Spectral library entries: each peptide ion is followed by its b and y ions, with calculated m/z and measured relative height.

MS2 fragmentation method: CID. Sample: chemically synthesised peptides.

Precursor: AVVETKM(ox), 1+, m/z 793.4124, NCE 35
1. 270.18   10 = b3
2. 294.15   26 = y2
3. 395.20   71 = y3
4. 399.22   22 = b4
5. 500.27   100 = b5
6. 524.24   30 = y4
7. 623.31   47 = y5
8. 628.37   56 = b6

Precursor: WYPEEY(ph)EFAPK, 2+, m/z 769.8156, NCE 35
1. 244.17   2 = y2
2. 350.15   6 = b2
3. 462.27   1 = y4
4. 595.24   100 = y9 2+
5. 676.78   3 = y10 2+
6. 705.29   2 = b5
7. 834.34   2 = y6
8. 963.39   3 = y7
9. 1189.48   47 = y9
10. 1295.47   3 = b9

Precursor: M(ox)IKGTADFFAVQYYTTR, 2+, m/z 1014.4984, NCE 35
1. 377.21   5 = y3
2. 389.22   5 = b3
3. 446.24   4 = b4
4. 540.28   14 = y4
5. 547.29   5 = b5
6. 599.30   2 = b11 2+
7. 618.33   8 = b6
8. 648.32   2 = y10 2+
9. 703.34   30 = y5
10. 705.84   2 = y11 2+
11. 733.35   35 = b7
12. 741.36   2 = y12 2+
13. 820.39   2 = y14 2+
14. 831.40   60 = y6
15. 876.92   5 = b15 2+
16. 880.42   13 = b8
17. 884.44   100 = y15 2+
18. 927.44   2 = b16 2+
19. 930.47   30 = y7
20. 940.98   6 = y16 2+
21. 1001.51   38 = y8
22. 1027.49   5 = b9
23. 1098.53   5 = b10
24. 1148.57   38 = y9
25. 1197.60   15 = b11
26. 1295.64   86 = y10
27. 1325.66   7 = b12
28. 1410.67   32 = y11
29. 1481.71   21 = y12
30. 1488.72   4 = b13
31. 1582.75   12 = y13
32. 1639.78   55 = y14
33. 1651.78   2 = b14
34. 1767.87   6 = y15
35. 1853.88   2 = b16

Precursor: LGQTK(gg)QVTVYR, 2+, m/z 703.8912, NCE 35
1. 299.17   6 = b3
2. 321.68   4 = b5 2+
3. 338.18   66 = y2
4. 383.22   2 = y6 2+
5. 400.22   6 = b4
6. 437.25   46 = y3
7. 504.29   3 = y7 2+
8. 538.30   100 = y4
9. 554.81   15 = y8 2+
10. 618.84   13 = y9 2+
11. 637.37   44 = y5
12. 642.36   39 = b5
13. 647.35   97 = y10 2+
14. 765.43   70 = y6
15. 770.42   15 = b6
16. 869.48   46 = b7
17. 970.53   23 = b8
18. 1007.56   26 = y7
19. 1069.60   42 = b9
20. 1108.61   34 = y8
21. 1232.66   18 = b10

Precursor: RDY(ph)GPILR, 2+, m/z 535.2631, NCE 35
1. 175.12   34 = y1
2. 272.14   29 = b2
3. 288.20   43 = y2
4. 335.12   2 = b5 2+
5. 391.67   1 = b6 2+
6. 401.29   2 = y3
7. 448.21   4 = b7 2+
8. 498.34   11 = y4
9. 515.16   10 = b3
10. 555.36   14 = y5
11. 572.19   16 = b4
12. 669.24   3 = b5
13. 782.32   100 = b6
14. 798.39   48 = y6
15. 895.41   84 = b7
16. 913.42   27 = y7

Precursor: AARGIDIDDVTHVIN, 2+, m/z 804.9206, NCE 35
1. 469.29   1 = b5
2. 482.27   3 = y4
3. 564.29   2 = b11 2+
4. 583.32   3 = y5
5. 584.32   17 = b6
6. 632.82   72 = b12 2+
7. 655.83   2 = y12 2+
8. 682.39   100 = y6
9. 697.40   3 = b7
10. 733.88   1 = y13 2+
11. 738.89   90 = b14 2+
12. 812.43   8 = b8
13. 912.44   1 = y8
14. 927.45   16 = b9
15. 1025.53   8 = y9
16. 1026.52   14 = b10
17. 1127.57   18 = b11
18. 1264.63   4 = b12
19. 1310.66   1 = y12
20. 1363.70   1 = b13

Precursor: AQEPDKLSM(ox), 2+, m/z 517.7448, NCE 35
1. 166.05   14 = y1
2. 200.10   34 = b2
3. 253.09   10 = y2
4. 329.15   47 = b3
5. 366.17   4 = y3
6. 418.20   3 = y7 2+
7. 426.20   2 = b4
8. 435.22   6 = b8 2+
9. 482.23   3 = y8 2+
10. 494.26   3 = y4
11. 609.29   2 = y5
12. 669.32   3 = b6
13. 706.34   100 = y6
14. 782.40   12 = b7
15. 835.39   58 = y7
16. 869.44   22 = b8